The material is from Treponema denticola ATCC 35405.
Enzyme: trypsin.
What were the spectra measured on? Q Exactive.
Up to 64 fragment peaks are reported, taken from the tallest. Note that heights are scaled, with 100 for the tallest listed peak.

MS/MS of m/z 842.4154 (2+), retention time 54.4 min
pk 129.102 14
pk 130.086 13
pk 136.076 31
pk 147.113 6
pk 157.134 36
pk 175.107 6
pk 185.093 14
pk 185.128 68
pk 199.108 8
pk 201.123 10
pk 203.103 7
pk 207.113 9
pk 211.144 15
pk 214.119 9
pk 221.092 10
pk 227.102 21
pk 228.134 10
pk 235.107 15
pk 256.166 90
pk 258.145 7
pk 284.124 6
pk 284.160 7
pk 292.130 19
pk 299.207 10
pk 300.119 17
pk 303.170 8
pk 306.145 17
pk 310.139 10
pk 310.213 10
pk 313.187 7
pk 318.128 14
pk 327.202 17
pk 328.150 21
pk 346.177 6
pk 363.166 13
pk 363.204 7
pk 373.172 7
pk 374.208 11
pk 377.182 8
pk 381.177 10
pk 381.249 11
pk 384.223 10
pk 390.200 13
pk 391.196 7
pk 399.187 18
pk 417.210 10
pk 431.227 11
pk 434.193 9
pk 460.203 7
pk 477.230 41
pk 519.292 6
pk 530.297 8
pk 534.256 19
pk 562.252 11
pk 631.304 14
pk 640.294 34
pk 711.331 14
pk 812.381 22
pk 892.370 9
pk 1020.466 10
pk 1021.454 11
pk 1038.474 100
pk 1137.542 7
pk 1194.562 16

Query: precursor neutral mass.
(m/z − 1.00728) × 2 = 1682.816 Da.

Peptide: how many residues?
16 residues long.

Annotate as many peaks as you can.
{"147.11": "y1", "390.20": "y3", "477.23": "y4", "640.29": "y5", "711.33": "y6", "812.38": "y7", "1038.47": "y9", "1137.54": "y10", "1194.56": "y11", "185.13": "b2", "256.17": "b3", "327.20": "b4", "129.10": "y1-H2O", "130.09": "y1-NH3", "258.15": "y2-H2O", "373.17": "y3-NH3", "460.20": "y4-NH3", "1020.47": "y9-H2O", "1021.45": "y9-NH3", "157.13": "a2", "299.21": "a4", "199.11": "PE-CO internal", "207.11": "AY-CO internal", "221.09": "YG internal", "227.10": "PE internal", "235.11": "AY internal", "292.13": "AYG internal", "306.15": "AAY internal", "310.14": "PET-H2O internal", "328.15": "PET internal", "363.17": "AAYG internal", "391.20": "AYGV internal", "399.19": "PETA internal", "417.21": "YGVP internal", "562.25": "PETAY internal", "136.08": "imm(Y)"}

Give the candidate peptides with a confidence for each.
  ALAAYGVPETAYSNEK, probability 99%

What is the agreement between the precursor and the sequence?
The error is +0.6 ppm relative to the theoretical m/z of 842.4149.

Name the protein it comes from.
Fructose-bisphosphate aldolase class 1 (fda, Q73QV3), residues 29 to 44.